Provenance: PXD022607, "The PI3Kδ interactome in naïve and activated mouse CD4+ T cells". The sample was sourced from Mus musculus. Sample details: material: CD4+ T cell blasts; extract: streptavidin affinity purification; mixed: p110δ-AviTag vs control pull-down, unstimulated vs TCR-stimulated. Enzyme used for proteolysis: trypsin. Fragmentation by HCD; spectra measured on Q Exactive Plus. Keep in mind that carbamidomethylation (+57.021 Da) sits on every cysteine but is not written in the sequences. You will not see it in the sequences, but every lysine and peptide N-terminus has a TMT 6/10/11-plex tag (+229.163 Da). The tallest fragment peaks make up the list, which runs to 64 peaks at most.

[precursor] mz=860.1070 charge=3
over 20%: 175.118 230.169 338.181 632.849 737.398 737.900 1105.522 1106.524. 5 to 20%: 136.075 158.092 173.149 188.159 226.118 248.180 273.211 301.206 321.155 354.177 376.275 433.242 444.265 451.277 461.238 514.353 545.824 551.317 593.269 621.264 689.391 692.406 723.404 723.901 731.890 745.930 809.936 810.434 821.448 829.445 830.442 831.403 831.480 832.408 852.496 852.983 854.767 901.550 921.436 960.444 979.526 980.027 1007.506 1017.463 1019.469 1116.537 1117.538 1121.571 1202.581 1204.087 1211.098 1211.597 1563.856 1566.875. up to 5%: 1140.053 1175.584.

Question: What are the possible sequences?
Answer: ACCPLEGVKPSPQQTEYR (0.99)

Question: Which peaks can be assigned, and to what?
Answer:
136.08  imm Y
158.09  y1-NH3
175.12  y1
230.17  tag ion
273.21  a1
301.21  b1
321.16  y2-NH3
338.18  y2
354.18  internal-PQQ
433.24  a2
461.24  b2
514.35  internal-GVK
593.27  a3
621.26  b3
731.89  y10^2
737.40  b9^2
737.90  b9^2 13C
809.94  y12^2
829.45  b11^2
831.40  b5
832.41  b5 13C
921.44  y7
960.44  b6
979.53  y15^2
1017.46  b7
1105.52  y9
1106.52  y9 13C
1116.54  b8
1117.54  b8 13C

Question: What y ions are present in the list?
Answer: y1, y2, y7, y9, y10, y12 and y15.

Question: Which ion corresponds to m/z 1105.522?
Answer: m/z 1105.522 is labelled y9, which refers to the last 9 residues (PSPQQTEYR), charge 1+.

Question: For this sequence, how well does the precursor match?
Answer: theoretical_mz=860.1101; error=-3.6 ppm.